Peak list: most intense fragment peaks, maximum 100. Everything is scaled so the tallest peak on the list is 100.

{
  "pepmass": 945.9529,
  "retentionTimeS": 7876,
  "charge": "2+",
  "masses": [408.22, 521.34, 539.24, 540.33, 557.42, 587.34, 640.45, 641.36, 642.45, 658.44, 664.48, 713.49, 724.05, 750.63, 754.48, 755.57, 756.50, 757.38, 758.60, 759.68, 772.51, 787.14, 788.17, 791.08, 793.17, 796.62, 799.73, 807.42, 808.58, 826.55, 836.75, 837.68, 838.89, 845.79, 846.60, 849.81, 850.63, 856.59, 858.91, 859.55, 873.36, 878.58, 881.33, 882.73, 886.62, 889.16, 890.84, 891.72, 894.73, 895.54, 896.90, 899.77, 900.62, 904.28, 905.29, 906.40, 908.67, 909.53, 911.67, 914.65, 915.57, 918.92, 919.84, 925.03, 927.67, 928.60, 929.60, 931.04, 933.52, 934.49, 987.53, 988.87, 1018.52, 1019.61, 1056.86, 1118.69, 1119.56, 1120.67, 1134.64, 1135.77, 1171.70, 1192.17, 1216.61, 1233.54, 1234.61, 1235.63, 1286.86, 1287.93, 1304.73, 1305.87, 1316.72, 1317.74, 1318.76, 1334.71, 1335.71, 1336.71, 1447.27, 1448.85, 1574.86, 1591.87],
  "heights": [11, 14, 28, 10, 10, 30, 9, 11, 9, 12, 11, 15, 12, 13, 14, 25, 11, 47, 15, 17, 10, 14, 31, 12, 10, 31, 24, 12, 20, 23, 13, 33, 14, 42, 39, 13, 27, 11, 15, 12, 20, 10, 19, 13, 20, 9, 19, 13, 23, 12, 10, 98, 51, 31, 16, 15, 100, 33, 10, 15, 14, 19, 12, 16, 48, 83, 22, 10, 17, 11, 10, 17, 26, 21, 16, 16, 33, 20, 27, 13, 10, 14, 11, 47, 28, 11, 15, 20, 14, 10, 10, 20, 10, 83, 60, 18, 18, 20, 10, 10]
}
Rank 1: SLVGSITNTNFGIC(+57.02)HDVG
Confidence: secure, 99%
Mods: carbamidomethylation on C14 | Elemental formula: C80H127N23O28S | Bond coverage: 10 of 17 | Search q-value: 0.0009 | Stretches of unproven order: S1-L2, G4-I6, G12-I13, C14-V17
Explained peaks:
557.42: b6
587.34: y5
640.45: b7-H2O
658.44: b7
754.48: b8-H2O
757.38: y7
772.51: b8
796.62: y15 2+
845.79: y16 2+
904.28: y8
905.29: y8 13C
908.67: b17 2+
987.53: b10
1018.52: y9
1019.61: y9 13C
1119.56: y10
1120.67: y10 13C
1134.64: b11
1135.77: b11 13C
1216.61: y11-NH3
1233.54: y11
1234.61: y11 13C
1304.73: b13
1305.87: b13 13C
1334.71: y12
1335.71: y12 13C
1591.87: y15

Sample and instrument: The origin of the sample is Sus scrofa domesticus. Conditions of this sample: material: decellularized breast fatty tissue extracellular matrix. Cleavage enzyme: trypsin. Instrument | LTQ Orbitrap Elite. MS2 resolution: low (0.5 m/z tolerance).